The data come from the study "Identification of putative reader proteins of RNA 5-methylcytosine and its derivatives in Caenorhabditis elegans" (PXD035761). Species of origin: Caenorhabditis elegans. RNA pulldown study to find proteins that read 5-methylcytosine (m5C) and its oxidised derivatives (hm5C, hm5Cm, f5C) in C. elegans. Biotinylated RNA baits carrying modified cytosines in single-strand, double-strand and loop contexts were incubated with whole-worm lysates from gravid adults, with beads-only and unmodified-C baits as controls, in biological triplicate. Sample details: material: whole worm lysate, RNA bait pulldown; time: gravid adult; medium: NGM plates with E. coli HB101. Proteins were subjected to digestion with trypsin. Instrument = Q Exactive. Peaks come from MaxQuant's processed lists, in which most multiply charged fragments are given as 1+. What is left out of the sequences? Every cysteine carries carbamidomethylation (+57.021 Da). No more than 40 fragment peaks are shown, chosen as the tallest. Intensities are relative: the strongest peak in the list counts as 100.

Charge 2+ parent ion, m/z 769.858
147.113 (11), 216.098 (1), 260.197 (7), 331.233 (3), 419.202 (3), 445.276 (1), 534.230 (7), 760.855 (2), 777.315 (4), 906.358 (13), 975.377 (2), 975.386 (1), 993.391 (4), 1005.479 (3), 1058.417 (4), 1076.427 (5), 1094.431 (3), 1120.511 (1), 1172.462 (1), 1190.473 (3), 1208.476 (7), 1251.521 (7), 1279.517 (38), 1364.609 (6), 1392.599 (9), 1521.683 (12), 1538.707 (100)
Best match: RFDDNEESTNAIK, 99%
Mods: none
Formula: C63H99N19O26
Explained intensity: 93%
Backbone bonds with an ion: 9 of 12
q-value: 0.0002
Taxon: Caenorhabditis elegans
Measured neutral mass: 1537.701 Da
Peaks accounted for: y1 (147.113), y2 (260.197), y3 (331.233), y4 (445.276), y9 (1005.479), y10 (1120.511), b3 (419.202), b4 (534.230), b6 (777.315), b7 (906.358), b8 (993.391), b9 (1094.431), b10 (1208.476), b11 (1279.517), b12 (1392.599), b8-H2O (975.377), b9-H2O (1076.427), b10-H2O (1190.473), a11 (1251.521), a12 (1364.609), parent-H2O^2 (760.855), parent (1538.707), int. TN (216.098)